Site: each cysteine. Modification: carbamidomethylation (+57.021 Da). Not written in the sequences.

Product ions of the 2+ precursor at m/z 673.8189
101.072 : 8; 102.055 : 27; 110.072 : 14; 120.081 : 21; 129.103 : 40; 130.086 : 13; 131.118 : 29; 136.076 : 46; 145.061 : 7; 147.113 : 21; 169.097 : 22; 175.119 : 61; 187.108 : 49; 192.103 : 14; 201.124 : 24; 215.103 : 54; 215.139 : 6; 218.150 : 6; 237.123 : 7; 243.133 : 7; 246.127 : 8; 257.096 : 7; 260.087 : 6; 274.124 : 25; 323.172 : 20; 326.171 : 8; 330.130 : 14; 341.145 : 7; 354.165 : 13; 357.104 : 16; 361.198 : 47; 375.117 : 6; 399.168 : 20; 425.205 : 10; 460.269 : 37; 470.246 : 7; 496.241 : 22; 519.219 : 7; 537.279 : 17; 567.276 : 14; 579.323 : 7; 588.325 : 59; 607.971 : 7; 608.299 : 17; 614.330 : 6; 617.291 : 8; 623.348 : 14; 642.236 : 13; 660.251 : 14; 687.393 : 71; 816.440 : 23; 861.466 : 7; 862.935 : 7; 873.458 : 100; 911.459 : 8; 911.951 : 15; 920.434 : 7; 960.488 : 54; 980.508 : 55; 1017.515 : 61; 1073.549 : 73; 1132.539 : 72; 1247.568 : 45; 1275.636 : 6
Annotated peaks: 175.119 = y1 +R, 361.198 = y2 +W, 460.269 = y3 +V, 588.325 = y4 +Q, 687.393 = y5 +V, 816.440 = y6 +E, 873.458 = y7 +G, 960.488 = y8 +S, 1017.515 = y9 +G, 1132.539 = y10 +D, 1247.568 = y11 +D, 215.103 = b2 +VD, 330.130 = b3 +D, 660.251 = b7, 642.236 = b7-H2O, 187.108 = a2, 145.061 = internal-GS, 260.087 = internal-DGS, 375.117 = internal-DDGS, 101.072 = imm. Q, 102.055 = imm. E
ID: VDDGSGEVQVWR, almost certain, 99%
PTMs: none
Molecular formula: C57H87N17O21
Monoisotopic mass: 1345.6262 Da
Mass error: -2.2 ppm
Share of listed intensity explained: 54%
Bonds covered: 11 of 11
Protein: Villin-1 (VIL1, P09327)
Protein positions: 393-404
Measured neutral mass: 1345.623 Da
Stretches of unproven order: none

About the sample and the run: Sample species: Homo sapiens. Experimental condition: run type: fraction series; strain: Hep3B; material: cells; health: hepatocellular carcinoma; method: Q Exactive, data-dependent LC-MS/MS; fraction: fraction 20. Fragmentation technique: HCD.